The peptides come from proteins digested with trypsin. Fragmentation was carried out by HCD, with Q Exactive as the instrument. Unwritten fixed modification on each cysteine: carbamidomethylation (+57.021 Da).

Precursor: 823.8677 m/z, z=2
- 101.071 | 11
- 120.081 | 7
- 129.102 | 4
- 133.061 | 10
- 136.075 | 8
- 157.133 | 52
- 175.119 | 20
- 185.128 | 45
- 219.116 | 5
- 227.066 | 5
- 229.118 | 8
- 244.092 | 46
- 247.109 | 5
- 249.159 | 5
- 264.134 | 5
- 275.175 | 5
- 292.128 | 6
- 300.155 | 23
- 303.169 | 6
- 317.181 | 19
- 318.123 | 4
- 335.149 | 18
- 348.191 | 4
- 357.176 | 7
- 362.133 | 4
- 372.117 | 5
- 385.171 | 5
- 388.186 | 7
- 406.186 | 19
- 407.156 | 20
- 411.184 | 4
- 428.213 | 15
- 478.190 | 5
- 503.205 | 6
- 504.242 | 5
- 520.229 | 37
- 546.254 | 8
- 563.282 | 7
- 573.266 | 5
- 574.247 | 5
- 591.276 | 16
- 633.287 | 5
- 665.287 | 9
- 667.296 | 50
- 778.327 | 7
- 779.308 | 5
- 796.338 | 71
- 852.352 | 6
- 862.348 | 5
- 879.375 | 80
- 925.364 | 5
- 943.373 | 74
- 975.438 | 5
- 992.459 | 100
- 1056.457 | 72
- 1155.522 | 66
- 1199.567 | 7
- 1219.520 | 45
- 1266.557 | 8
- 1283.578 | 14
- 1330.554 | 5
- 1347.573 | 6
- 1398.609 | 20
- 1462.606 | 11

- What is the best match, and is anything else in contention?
  ALDQYLM(+15.99)EFNACR 0.99

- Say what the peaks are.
  m/z 101.071: immonium Q
m/z 120.081: immonium F
m/z 136.075: immonium Y
m/z 157.133: a2
m/z 175.119: y1
m/z 185.128: b2
m/z 229.118: int(LD)
m/z 244.092: int(DQ)
m/z 264.134: int(QY-CO)
m/z 292.128: int(QY)
m/z 300.155: b3
m/z 318.123: y2-NH3
m/z 335.149: y2
m/z 357.176: int(LDQ)
m/z 406.186: y3
m/z 407.156: int(DQY)
m/z 411.184: b4-NH3
m/z 428.213: b4
m/z 503.205: y4-NH3
m/z 520.229: y4
m/z 563.282: a5
m/z 573.266: b5-H2O
m/z 574.247: b5-NH3
m/z 591.276: b5
m/z 665.287: y10-H2O 2+
m/z 667.296: y5
m/z 778.327: y6-H2O
m/z 779.308: y6-NH3
m/z 796.338: y6
m/z 879.375: y7-CH4SO
m/z 925.364: y7-H2O
m/z 943.373: y7
m/z 992.459: y8-CH4SO
m/z 1056.457: y8
m/z 1155.522: y9-CH4SO
m/z 1219.520: y9
m/z 1283.578: y10-CH4SO
m/z 1330.554: y10-NH3
m/z 1347.573: y10
m/z 1398.609: y11-CH4SO
m/z 1462.606: y11

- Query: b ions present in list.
  b2, b3, b4 and b5.

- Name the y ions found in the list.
  y1, y2, y3, y4, y5, y6, y7, y8, y9, y10 and y11.

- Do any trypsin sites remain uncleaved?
  The peptide contains none.